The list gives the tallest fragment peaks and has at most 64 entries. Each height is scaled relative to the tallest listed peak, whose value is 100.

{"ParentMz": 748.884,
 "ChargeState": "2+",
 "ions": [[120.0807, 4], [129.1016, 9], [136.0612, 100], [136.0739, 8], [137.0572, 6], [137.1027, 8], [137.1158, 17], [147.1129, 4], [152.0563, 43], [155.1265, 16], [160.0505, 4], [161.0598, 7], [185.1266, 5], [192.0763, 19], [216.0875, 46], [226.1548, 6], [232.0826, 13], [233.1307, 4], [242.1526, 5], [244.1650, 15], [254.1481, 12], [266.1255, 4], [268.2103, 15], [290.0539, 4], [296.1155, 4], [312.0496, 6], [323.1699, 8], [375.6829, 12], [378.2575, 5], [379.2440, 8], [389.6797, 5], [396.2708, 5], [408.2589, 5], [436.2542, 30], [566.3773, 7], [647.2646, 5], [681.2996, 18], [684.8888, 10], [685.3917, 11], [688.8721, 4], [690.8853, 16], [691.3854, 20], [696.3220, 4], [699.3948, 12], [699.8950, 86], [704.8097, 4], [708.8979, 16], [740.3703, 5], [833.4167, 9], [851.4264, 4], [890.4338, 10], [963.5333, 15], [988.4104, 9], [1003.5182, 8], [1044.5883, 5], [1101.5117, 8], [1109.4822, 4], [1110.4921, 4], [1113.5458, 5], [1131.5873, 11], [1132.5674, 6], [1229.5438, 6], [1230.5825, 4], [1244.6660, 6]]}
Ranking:
* R(+10.01)SS(+79.97)LPNGEGLQLK(+8.01) (probable, 95%)
Calculated mass: 1495.7515 Da | Explained intensity: 36% | Source protein: Protein phosphatase 1H (PPM1H, Q9ULR3) | Position in protein: 122-134 | Taxon: Homo sapiens | Precursor neutral mass: 1495.753 Da | Order taken from the database: R1-S2, S3-L4, P5-E8
Matched peaks: precursor-H3PO4 2+ at 699.8950; b4-H3PO4 at 436.2542; y1-H2O at 137.1158; y1 at 155.1265; y2 at 268.2103; y9 at 963.5333; b2 at 254.1481; b9-H3PO4 at 890.4338; b9 at 988.4104; b8-H3PO4 at 833.4167; y3-NH3 at 379.2440; b10-H3PO4 at 1003.5182; b3-H3PO4 at 323.1699; y5 at 566.3773; b11 at 1229.5438; a2 at 226.1548; b12-H3PO4 at 1244.6660; precursor-NH3 2+ at 740.3703; y3 at 396.2708; y3-H2O at 378.2575

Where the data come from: The sample was sourced from Homo sapiens. Spectra were acquired on Orbitrap Fusion.